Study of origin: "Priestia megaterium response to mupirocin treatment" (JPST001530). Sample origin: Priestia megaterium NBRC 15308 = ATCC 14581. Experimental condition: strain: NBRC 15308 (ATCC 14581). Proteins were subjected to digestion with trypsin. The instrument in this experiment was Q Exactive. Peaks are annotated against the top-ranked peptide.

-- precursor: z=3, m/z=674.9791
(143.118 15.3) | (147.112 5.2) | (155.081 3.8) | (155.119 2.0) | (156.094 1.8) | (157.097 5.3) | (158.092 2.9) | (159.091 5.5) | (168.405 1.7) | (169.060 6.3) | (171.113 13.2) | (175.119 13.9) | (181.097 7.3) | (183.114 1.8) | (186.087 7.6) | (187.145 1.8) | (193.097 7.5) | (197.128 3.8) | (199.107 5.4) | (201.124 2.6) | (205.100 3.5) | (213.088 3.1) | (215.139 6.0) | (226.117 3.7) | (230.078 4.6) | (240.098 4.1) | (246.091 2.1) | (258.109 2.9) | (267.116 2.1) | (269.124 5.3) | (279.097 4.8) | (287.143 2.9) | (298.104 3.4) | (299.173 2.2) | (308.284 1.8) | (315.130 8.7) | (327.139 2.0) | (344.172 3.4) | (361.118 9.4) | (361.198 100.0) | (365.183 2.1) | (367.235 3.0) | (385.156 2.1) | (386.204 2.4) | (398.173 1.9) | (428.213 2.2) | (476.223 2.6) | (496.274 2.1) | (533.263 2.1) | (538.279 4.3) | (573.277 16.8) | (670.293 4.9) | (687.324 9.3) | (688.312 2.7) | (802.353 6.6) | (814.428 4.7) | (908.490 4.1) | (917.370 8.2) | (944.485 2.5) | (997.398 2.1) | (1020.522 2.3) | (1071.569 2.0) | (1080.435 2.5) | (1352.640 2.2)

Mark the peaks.
y1 175.119, y2 361.198, y3 476.223, y4 573.277, y4(2+) 287.143, y5 687.324, y6 802.353, y7 917.370, y8 1080.435, b2 171.113, y1-17 158.092, y2-17 344.172, y5-17 670.293, a2 143.118, GQ internal 186.087, IT-28 internal 187.145, IT-18 internal 197.128, PD internal 213.088, IT internal 215.139, DN internal 230.078, QE-18 internal 240.098, QE internal 258.109, YD internal 279.097, IGQ internal 299.173, GQE internal 315.130, IGQE internal 428.213, imm. W 159.091

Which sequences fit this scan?
GIIGQEITMYDDNPDWR - 99%

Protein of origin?
Insulinase family protein (BG04_1043, A0A0B6AUB6), residues 137 to 153.

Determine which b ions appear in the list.
b2.